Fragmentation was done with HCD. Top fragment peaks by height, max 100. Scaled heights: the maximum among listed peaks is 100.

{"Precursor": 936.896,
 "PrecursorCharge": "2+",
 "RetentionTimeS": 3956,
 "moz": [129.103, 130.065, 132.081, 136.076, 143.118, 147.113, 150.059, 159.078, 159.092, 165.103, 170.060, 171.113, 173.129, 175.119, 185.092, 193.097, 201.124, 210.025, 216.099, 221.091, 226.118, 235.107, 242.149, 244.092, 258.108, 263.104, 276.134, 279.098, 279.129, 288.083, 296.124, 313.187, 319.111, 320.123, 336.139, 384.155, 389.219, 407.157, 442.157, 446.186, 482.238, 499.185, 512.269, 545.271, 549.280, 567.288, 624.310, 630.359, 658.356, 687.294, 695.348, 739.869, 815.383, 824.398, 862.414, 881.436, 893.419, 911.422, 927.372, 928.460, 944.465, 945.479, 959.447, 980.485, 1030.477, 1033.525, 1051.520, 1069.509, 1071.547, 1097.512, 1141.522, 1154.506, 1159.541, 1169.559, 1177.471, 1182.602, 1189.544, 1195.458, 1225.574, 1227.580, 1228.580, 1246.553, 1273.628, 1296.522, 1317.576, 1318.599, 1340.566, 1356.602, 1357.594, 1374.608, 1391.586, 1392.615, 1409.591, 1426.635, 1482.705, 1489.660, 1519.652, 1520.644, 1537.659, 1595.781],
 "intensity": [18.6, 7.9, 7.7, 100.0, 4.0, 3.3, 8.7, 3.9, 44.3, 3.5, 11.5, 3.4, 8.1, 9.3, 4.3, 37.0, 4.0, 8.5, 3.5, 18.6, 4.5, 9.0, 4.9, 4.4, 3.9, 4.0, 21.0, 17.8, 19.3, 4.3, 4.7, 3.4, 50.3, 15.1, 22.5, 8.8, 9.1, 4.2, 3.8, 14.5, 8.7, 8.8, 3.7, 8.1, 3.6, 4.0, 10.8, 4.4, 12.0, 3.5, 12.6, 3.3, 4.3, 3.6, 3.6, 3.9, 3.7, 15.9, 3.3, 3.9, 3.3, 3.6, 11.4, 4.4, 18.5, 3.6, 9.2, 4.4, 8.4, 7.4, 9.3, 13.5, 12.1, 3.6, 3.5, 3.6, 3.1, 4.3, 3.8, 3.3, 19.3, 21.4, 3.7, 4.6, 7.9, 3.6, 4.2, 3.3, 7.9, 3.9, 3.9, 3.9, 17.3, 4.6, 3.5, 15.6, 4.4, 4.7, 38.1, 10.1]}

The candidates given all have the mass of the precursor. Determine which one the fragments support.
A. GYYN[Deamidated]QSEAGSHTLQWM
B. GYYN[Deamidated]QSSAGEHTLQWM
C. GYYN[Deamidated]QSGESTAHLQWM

Candidate A.

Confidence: 99%
Fragment assignments:
imm. Y: 136.076
imm. W: 159.092
b14: 1537.659
a2: 193.097
y2: 336.139
y11: 1246.553
b2: 221.091
y9: 1030.477
internal YN[Deamidated]: 279.098
b13: 1409.591
y13: 1489.660
y3-H2O: 446.186
y10: 1159.541
y8: 959.447
y10-H2O: 1141.522
b3: 384.155
b4: 499.185
y1: 150.059
y12-NH3: 1357.594
internal LQ: 242.149
b14-NH3: 1520.644
b12: 1296.522
internal N[Deamidated]Q: 244.092
b14-H2O: 1519.652
b11: 1195.458
y6: 815.383
internal YN[Deamidated]Q: 407.157
y12: 1374.608
internal EAG: 258.108
b13-H2O: 1391.586
b11-H2O: 1177.471
internal QS: 216.099
y12-H2O: 1356.602